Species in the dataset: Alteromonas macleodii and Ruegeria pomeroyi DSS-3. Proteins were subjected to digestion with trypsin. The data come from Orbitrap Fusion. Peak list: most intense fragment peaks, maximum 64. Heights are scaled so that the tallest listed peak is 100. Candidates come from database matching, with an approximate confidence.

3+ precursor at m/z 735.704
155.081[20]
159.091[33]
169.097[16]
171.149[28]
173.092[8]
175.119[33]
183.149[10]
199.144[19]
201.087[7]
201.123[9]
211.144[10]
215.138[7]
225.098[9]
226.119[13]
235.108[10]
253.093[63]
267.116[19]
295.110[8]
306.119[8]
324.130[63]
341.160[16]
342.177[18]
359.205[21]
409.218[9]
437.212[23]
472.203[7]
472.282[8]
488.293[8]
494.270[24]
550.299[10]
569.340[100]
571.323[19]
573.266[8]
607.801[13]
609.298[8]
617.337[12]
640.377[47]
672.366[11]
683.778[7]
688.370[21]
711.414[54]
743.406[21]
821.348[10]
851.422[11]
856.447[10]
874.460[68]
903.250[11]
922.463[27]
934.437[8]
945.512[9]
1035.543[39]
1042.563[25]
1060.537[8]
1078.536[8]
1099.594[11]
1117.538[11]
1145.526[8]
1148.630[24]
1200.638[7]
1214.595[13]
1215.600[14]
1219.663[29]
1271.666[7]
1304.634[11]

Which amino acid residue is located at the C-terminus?
Arginine (R).

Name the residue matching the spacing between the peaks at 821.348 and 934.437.
The spacing of 113.089 matches leucine or isoleucine (L/I), whose residue mass is 113.084.

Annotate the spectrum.
175.119: y1+, 359.205: y3+, 472.282: y4+, 569.340: y5+, 640.377: y6+, 711.414: y7+, 945.512: y9+, 1042.563: y10+, 1099.594: y11+, 550.299: y11++, 1200.638: y12+, 1271.666: y13+, 199.144: b2+, 821.348: b7+, 934.437: b8+, 342.177: y3-NH3+, 1145.526: b11-H2O+, 171.149: a2+, 226.119: internal GPA

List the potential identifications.
VVAEDC[+57.0215]FIATGPAYAAPLPSR (confidence 0.99)
Further peaks fit a co-eluting peptide: DHAIIAEIDGYVR, charge 2, m/z 736.38; its peaks: 253.093: b2+, 324.130: b3+, 437.212: b4+, 494.270: y4+, 609.298: y5+, 851.422: y7+, 922.463: y8+, 1035.543: y9+, 1148.630: y10+, 1219.663: y11+